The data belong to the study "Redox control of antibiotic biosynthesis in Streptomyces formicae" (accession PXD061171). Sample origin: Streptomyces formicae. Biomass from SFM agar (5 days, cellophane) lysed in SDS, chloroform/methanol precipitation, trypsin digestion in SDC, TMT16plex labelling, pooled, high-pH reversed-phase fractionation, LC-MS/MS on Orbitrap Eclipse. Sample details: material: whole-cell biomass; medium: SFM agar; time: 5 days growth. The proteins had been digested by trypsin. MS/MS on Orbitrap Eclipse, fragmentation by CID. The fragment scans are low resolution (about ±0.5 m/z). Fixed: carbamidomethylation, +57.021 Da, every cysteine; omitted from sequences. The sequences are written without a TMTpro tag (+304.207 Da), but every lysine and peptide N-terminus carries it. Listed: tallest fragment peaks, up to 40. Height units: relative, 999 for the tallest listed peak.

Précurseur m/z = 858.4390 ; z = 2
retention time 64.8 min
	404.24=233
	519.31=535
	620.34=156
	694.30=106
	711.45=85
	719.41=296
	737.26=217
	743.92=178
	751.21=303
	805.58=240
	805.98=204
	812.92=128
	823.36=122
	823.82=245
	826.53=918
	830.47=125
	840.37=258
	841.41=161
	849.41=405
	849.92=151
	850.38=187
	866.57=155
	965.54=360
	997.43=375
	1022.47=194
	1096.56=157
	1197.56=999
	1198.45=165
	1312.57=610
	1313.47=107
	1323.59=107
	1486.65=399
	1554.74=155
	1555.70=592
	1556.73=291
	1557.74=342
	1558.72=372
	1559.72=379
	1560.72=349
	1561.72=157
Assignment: VDTVFVGSCTNGR
Estimated probability: 99%
Modified residues: only the fixed ones | Elemental formula: C66[13C]7H119N19[15N]2O24S | Backbone bonds with an ion: 7 of 12
Ion assignments:
* 404.24 = b1
* 519.31 = b2
* 620.34 = b3
* 694.30 = y6
* 719.41 = b4
* 751.21 = y7
* 849.41 = parent-18^2+
* 850.38 = y8
* 866.57 = b5
* 965.54 = b6
* 997.43 = y9
* 1022.47 = b7
* 1096.56 = y10
* 1197.56 = y11
* 1198.45 = y11 13C
* 1312.57 = y12
* 1313.47 = y12 13C